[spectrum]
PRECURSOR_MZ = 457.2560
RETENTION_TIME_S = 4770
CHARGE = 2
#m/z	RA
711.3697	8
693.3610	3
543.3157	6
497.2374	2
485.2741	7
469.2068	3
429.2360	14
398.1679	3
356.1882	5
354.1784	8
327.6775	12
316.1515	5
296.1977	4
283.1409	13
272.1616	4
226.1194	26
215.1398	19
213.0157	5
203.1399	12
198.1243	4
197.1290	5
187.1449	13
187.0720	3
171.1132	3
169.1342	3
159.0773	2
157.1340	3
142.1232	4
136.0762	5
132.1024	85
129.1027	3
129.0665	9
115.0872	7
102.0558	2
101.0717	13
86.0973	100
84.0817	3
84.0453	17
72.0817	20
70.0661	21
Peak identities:
132.1024  y1
203.1399  y2
485.2741  y5
215.1398  b2
429.2360  b4
711.3697  b7
197.1290  b2-H2O
296.1977  b3-H2O
693.3610  b7-H2O
187.1449  a2
129.0665  int. GA
198.1243  int. PQ-CO
226.1194  int. PQ
283.1409  int. PQG
316.1515  int. TVD
354.1784  int. PQGA
398.1679  int. DPQG
70.0661  imm. P
72.0817  imm. V
84.0453  imm. Q-NH3
86.0973  imm. L/I
101.0717  imm. Q
Candidates:
#1 LTVDPQGAL [0.95]
Modified residues: none; Calculated mass: 912.4916 Da; Precursor mass error: +6.3 ppm; Share of listed intensity explained: 84%; Bonds covered: 4 of 8; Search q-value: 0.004; Protein: Importin-9 (IPO9, Q96P70); Residues: 63-71; Observed mass: 912.497 Da

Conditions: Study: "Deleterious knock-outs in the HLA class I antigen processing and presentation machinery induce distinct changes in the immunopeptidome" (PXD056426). The sample analysed here came from Homo sapiens. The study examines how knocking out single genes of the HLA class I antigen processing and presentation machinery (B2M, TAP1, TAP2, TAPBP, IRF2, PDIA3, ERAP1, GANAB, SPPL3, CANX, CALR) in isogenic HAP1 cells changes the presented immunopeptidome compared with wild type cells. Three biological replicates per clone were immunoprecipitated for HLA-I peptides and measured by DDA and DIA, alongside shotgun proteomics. Conditions of this sample: strain: HAP1; material: cultured cells; extract: HLA class I immunopeptides (W6/32 immunoprecipitation). No protease step here; the peptides were measured undigested. The instrument in this experiment was Q Exactive HF; ions were fragmented by HCD.